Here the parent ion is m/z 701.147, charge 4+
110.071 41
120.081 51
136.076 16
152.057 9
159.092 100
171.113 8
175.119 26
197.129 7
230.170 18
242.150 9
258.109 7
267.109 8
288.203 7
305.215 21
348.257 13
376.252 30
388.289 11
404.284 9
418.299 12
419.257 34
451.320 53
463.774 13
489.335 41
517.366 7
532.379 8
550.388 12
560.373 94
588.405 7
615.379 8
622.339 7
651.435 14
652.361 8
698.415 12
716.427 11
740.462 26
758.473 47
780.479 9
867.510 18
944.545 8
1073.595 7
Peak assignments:
| m/z | ion |
|---|---|
| 159.092 | Imm-W |
| 560.373 | b3 |
| 451.320 | y1 |
| 758.473 | b5 |
| 110.071 | Imm-H |
| 489.335 | b2 |
| 376.252 | b1 |
| 740.462 | b5-H2O |
| 305.215 | whole tag |
| 867.510 | y5 |
| 651.435 | y3 |
| 348.257 | a1 |
| 550.388 | y2 |
| 780.479 | y4 |
| 242.150 | internal QL |
| 532.379 | a3 |
| 944.545 | b6 |
| 171.113 | internal LG |
| 267.109 | internal EH |
| 652.361 | y9++ |
| 258.109 | internal EQ |
| 1073.595 | b7 |
Best candidate: [+304.2071]-ALAPTWEQLALGLEHSETVK[+304.2071] (99%)
Modifications: a TMTpro tag on the N-terminus and a TMTpro tag on K20; Elemental formula: C115[13C]14H207N27[15N]4O37; Monoisotopic mass: 2800.5620 Da; Bond coverage: 12 of 19; Protein: Thioredoxin domain-containing protein 5 (TXNDC5, Q8NBS9); Location: 222-241; Residues the ladder does not order: P4-T5, Q8-L11, G12-H15

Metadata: The sample was prepared from Homo sapiens. Experimental condition: strain: LNCaP; material: nuclear lysate. Digestion: trypsin. Setup: Orbitrap Exploris 480, HCD.